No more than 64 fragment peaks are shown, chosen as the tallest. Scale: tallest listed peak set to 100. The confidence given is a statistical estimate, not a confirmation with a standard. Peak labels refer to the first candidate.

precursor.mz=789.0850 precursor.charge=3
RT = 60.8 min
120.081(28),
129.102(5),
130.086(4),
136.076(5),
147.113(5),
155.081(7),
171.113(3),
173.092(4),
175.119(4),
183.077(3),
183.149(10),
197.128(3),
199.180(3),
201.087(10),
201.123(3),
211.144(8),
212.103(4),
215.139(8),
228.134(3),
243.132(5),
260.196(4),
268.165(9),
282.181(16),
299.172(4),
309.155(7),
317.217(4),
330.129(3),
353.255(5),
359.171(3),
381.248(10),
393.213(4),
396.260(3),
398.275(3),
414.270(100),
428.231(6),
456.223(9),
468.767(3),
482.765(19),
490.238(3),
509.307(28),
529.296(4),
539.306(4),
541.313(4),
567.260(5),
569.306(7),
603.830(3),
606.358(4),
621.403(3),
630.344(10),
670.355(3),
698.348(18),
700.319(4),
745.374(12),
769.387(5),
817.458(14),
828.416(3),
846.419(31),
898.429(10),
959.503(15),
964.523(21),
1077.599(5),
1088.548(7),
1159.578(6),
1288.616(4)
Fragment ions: 147.11 is y1+ | 260.20 is y2+ | 317.22 is y3+ | 414.27 is y4+ | 529.30 is y5+ | 630.34 is y6+ | 745.37 is y7+ | 846.42 is y8+ | 959.50 is y9+ | 1088.55 is y10+ | 1159.58 is y11+ | 1288.62 is y12+ | 211.14 is b2+ | 282.18 is b3+ | 381.25 is b4+ | 509.31 is b5+ | 606.36 is b6+ | 817.46 is b8+ | 964.52 is b9+ | 1077.60 is b10+ | 129.10 is y1-H2O+ | 130.09 is y1-NH3+ | 396.26 is y4-H2O+ | 828.42 is y8-H2O+ | 183.15 is a2+ | 353.26 is a4+ | 155.08 is internal PG | 171.11 is internal AV | 173.09 is internal EA-CO | 183.08 is internal EA-H2O | 197.13 is internal IT-H2O | 201.09 is internal EA | 212.10 is internal PN | 215.14 is internal IT | 228.13 is internal VQ | 243.13 is internal IE | 268.17 is internal PGL | 299.17 is internal AVQ | 309.16 is internal PPN | 330.13 is internal EAE | 359.17 is internal PNF | 456.22 is internal PPNF | 569.31 is internal PPNFI | 698.35 is internal PPNFIE | 120.08 is imm. F
Call: PIAVQPPNFIEAEITDTDPGLK
Estimated probability: 0.99
Could also be: none
Mods: none
Theoretical neutral mass: 2364.2213 Da
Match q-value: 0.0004
Precursor neutral mass: 2364.233 Da
Residues whose order the peaks leave open: P1-I2, P7-N8

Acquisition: Proteins were cut into peptides with trypsin. Acquisition details: instrument Q Exactive, fragmentation HCD.